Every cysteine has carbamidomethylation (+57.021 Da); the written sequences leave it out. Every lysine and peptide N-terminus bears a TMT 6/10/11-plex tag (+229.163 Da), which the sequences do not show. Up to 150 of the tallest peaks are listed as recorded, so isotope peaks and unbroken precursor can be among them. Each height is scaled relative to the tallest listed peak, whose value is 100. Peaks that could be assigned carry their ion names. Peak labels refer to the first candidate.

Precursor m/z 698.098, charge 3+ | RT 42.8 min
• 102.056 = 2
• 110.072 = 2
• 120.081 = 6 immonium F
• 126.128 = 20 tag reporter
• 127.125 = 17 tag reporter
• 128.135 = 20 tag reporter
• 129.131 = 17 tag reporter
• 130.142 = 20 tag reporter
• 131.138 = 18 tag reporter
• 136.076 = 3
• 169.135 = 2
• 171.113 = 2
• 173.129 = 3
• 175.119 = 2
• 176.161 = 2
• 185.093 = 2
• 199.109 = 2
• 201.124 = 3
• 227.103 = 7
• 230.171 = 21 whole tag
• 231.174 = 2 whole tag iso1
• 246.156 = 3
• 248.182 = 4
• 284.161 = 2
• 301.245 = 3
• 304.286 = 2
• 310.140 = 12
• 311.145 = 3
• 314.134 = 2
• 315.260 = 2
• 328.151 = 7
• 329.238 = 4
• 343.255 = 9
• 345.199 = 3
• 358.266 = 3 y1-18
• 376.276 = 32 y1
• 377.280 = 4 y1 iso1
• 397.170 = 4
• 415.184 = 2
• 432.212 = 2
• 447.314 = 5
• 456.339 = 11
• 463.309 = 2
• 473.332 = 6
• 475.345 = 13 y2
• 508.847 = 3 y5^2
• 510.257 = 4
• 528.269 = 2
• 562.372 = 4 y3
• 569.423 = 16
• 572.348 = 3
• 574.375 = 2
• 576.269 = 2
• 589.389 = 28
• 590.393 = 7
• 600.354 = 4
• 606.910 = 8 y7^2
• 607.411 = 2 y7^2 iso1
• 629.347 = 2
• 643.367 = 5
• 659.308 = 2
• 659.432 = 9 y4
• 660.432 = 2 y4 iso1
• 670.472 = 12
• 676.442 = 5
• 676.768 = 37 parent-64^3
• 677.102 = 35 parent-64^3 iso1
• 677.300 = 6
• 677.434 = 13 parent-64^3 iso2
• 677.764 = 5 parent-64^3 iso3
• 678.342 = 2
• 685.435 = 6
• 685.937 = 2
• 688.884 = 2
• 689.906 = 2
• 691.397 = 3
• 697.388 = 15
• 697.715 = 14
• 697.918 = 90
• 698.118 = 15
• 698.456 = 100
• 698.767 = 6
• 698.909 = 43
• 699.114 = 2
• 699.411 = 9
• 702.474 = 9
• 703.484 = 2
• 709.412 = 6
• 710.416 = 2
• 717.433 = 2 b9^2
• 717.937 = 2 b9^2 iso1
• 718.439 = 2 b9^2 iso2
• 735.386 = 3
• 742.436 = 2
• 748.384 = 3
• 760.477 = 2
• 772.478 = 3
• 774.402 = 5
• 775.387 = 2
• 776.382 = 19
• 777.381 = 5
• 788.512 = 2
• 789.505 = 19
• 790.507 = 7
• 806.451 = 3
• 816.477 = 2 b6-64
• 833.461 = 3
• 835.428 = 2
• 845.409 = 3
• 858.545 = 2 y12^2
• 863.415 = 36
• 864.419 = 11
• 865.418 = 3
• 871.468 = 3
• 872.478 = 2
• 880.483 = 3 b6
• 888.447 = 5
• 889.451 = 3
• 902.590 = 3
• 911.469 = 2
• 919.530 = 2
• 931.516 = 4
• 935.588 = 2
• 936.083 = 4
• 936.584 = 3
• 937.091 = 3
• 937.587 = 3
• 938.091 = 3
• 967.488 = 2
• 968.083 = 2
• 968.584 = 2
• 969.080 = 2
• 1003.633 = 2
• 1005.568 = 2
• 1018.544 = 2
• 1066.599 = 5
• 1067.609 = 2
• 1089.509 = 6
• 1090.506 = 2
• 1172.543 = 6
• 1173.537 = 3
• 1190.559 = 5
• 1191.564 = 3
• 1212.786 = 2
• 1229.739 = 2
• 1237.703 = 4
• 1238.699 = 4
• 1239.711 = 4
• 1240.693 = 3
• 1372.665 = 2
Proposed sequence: M(ox)VSGFIPVKPSVK (very strong)
Elemental formula: C89[13C]12H169N18[15N]3O23S
Share of listed intensity explained: 29%
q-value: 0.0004
Order not fixed by the main ion series: V2-I6, P7-V8
Probably mixed in: EGCTVSPETISLNVK/3 at m/z 698.05, with b3 576.269, y3 589.389, y4 702.474, b5 776.382, y5 789.505, b6 863.415, y6 902.590, y7 1003.633, b8 1089.509, b9 1190.559

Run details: The biological material was derived from Rattus norvegicus. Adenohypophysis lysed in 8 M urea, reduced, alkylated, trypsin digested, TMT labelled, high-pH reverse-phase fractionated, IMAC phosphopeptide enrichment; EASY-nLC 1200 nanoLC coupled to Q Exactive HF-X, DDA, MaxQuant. Cleavage enzyme: trypsin. The fragmentation method was HCD.